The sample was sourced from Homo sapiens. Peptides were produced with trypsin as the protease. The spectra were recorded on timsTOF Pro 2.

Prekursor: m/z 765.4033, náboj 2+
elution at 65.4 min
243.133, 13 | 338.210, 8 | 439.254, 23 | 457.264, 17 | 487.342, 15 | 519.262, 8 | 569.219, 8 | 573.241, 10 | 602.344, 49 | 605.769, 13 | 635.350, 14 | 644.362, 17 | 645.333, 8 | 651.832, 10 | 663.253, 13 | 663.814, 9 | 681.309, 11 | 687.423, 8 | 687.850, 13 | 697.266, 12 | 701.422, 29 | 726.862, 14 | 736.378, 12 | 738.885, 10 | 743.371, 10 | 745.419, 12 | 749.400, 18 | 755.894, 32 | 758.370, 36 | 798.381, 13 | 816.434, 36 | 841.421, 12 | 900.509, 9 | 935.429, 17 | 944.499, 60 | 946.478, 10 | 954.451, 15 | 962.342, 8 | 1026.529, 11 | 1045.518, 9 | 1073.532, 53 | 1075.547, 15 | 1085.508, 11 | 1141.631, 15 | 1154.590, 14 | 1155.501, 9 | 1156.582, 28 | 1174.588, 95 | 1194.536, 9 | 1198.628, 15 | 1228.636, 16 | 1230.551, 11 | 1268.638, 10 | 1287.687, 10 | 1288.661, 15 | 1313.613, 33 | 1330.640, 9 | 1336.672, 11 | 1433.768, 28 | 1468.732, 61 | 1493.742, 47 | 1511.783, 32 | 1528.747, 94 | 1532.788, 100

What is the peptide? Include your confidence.
EILTEQDVN[Deamidated]GAVLK
Est. probability: 0.90

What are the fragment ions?
y11 (1174.588), y9 (944.499), y10 (1073.532), y6 (602.344), y8 (816.434), y7 (701.422), y11-H2O (1156.582), b4-H2O (439.254), b4 (457.264), y12-H2O 2+ (635.350), b2 (243.133), y12 (1287.687), b3-H2O (338.210)

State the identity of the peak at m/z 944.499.
The ion observed at m/z 944.499 is y9. It represents the last 9 residues (QDVNGAVLK), charge 1+.